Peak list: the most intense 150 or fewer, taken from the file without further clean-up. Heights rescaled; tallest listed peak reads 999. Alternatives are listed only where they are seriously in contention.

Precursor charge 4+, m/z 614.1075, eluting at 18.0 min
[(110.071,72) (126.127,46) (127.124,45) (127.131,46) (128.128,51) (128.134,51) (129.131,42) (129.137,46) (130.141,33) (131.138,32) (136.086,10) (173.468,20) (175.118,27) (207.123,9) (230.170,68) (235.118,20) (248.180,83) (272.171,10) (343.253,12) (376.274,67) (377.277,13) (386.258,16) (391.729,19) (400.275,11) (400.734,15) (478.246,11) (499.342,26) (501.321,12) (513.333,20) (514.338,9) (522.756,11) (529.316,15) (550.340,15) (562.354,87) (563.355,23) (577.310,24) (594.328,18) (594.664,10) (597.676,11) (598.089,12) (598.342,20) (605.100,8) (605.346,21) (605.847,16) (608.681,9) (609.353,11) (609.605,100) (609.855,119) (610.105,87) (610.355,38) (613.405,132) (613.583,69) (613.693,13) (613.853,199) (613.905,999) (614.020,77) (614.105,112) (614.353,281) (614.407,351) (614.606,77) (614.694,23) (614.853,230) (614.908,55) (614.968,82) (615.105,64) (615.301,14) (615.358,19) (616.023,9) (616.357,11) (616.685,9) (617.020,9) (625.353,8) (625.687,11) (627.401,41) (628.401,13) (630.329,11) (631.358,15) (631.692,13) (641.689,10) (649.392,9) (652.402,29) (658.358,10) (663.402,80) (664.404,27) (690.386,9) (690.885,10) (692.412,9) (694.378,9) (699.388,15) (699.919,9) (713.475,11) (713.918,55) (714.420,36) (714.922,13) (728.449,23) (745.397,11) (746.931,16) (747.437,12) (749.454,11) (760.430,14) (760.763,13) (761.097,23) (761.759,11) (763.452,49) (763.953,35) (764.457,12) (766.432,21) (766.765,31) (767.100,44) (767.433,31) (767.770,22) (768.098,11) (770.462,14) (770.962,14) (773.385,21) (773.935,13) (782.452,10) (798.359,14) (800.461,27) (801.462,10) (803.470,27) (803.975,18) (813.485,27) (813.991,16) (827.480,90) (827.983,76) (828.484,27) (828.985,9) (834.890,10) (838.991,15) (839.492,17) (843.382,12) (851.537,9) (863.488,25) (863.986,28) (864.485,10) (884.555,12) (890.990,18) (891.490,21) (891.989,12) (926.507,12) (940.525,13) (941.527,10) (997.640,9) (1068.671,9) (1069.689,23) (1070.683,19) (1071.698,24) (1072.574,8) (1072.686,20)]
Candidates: {"[+229.1629]-GVLQTPDK[+229.1629]EVQHTWK[+229.1629]": "99%"}
Modified residues: a TMT 6/10/11-plex tag on the N-terminus, a TMT 6/10/11-plex tag on K8 and a TMT 6/10/11-plex tag on K15
Molecular formula: C103[13C]12H184N25[15N]3O30
Precursor mass error: -1.5 ppm
Backbone bonds with an ion: 12 of 14
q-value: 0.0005
Fragment ions:
614.353 prec⁴⁺ isotope
609.855 prec-NH3⁴⁺
614.105 prec⁴⁺
609.605 prec-H2O⁴⁺
827.480 b11²⁺
562.354 y2
610.105 prec-NH3⁴⁺ isotope
663.402 y3
614.606 prec⁴⁺ 2nd isotope
827.983 b11²⁺ isotope
110.071 Imm-H
230.170 whole tag
376.274 y1
713.918 b9²⁺
128.134 reporter ion
128.128 reporter ion
763.452 b10²⁺
129.137 reporter ion
127.131 reporter ion
126.127 reporter ion
127.124 reporter ion
129.131 reporter ion
627.401 b4
610.355 prec-NH3⁴⁺ 2nd isotope
714.420 b9²⁺ isotope
763.953 b10²⁺ isotope
130.141 reporter ion
131.138 reporter ion
863.986 y10²⁺ isotope
800.461 y4
828.484 b11²⁺ 2nd isotope
664.404 y3 isotope
499.342 b3
863.488 y10²⁺
728.449 b5
563.355 y2 isotope
391.729 y4-H2O²⁺
386.258 b2
631.358 b13³⁺
699.388 int PDK[+229.1629]E
400.734 y4²⁺
631.692 b13³⁺ isotope
940.525 b7
714.922 b9²⁺ 2nd isotope
628.401 b4 isotope
377.277 y1 isotope
926.507 int PDK[+229.1629]EVQ
764.457 b10²⁺ 2nd isotope
597.676 b12³⁺
941.527 b7 isotope
801.462 y4 isotope
864.485 y10²⁺ 2nd isotope
782.452 y4-H2O
649.392 b8²⁺
828.985 b11²⁺ 3rd isotope

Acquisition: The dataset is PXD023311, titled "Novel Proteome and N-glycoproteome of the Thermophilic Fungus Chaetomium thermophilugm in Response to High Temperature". Source organism: Thermochaetoides thermophila. Sample details: strain: CGMCC 3.17990; material: mycelium; medium: CCM medium; time: 3 days growth; temperature: 30, 50 and 55 °C mixed in one TMT set; fraction: 11. The digest was prepared with trypsin. Recorded with HCD fragmentation (instrument: Q Exactive Plus).